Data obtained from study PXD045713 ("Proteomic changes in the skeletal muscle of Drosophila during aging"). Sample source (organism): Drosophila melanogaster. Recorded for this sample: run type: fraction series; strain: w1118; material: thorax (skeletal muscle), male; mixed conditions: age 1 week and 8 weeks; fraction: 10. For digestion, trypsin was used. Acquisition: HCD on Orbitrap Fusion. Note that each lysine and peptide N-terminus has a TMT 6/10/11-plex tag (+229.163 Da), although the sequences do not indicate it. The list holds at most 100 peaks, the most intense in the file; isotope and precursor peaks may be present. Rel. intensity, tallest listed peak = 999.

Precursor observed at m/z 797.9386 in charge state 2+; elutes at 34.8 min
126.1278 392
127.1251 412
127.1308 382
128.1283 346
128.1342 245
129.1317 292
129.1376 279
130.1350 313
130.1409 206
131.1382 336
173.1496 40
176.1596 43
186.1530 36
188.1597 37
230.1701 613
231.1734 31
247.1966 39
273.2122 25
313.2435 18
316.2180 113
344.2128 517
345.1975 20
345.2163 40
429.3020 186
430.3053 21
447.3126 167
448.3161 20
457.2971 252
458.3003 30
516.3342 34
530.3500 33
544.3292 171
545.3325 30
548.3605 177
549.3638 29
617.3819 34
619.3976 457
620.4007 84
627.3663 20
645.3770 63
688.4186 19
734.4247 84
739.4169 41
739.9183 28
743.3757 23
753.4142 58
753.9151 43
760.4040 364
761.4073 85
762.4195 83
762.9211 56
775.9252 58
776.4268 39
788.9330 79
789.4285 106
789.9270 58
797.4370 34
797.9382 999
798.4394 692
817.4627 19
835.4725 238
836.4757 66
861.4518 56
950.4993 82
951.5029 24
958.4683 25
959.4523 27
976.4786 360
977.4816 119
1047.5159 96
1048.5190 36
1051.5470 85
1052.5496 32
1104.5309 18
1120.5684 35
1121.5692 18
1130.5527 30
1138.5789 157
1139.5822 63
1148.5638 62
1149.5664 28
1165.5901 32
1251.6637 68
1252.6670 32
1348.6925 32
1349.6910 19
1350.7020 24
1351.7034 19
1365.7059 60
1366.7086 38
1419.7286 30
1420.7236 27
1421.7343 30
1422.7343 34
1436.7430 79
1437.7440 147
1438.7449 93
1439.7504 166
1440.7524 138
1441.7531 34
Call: NLSTDTDATKA - very strong
PTMs: only the fixed ones; Molecular formula: C61[13C]8H117N15[15N]2O25; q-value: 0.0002; Protein: EG:100G10.7 protein (Spg7, O76867); Protein positions: 809-819; Observed mass: 1593.863 Da; Order taken from the database: none
Assigned peaks: 447.3126 y2, 548.3605 y3, 619.3976 y4, 734.4247 y5, 835.4725 y6, 950.4993 y7, 1051.5470 y8, 1138.5789 y9, 1251.6637 y10, 344.2128 b1, 457.2971 b2, 544.3292 b3, 645.3770 b4, 760.4040 b5, 861.4518 b6, 976.4786 b7, 1047.5159 b8, 1148.5638 b9, 753.4142 b10++, 530.3500 y3-H2O, 817.4627 y6-H2O, 1120.5684 y9-H2O, 627.3663 b4-H2O, 743.3757 b5-NH3, 958.4683 b7-H2O, 959.4523 b7-NH3, 1130.5527 b9-H2O, 316.2180 a1, 429.3020 a2, 516.3342 a3, 617.3819 a4, 788.9330 parent-H2O++, 789.4285 parent-NH3++, 797.9382 parent++, 230.1701 cleaved tag, 126.1278 tag reporter, 127.1251 tag reporter, 127.1308 tag reporter, 128.1283 tag reporter, 128.1342 tag reporter, 129.1317 tag reporter, 129.1376 tag reporter, 130.1350 tag reporter, 130.1409 tag reporter, 131.1382 tag reporter, 231.1734 cleaved tag iso1, 345.2163 b1 iso1, 430.3053 a2 iso1, 448.3161 y2 iso1, 458.3003 b2 iso1, 545.3325 b3 iso1, 549.3638 y3 iso1, 620.4007 y4 iso1, 753.9151 b10++ iso1, 761.4073 b5 iso1, 789.9270 parent-NH3++ iso1, 798.4394 parent++ iso1, 836.4757 y6 iso1, 951.5029 y7 iso1, 977.4816 b7 iso1, 1048.5190 b8 iso1, 1052.5496 y8 iso1, 1121.5692 y9-H2O iso1, 1139.5822 y9 iso1, 1149.5664 b9 iso1, 1252.6670 y10 iso1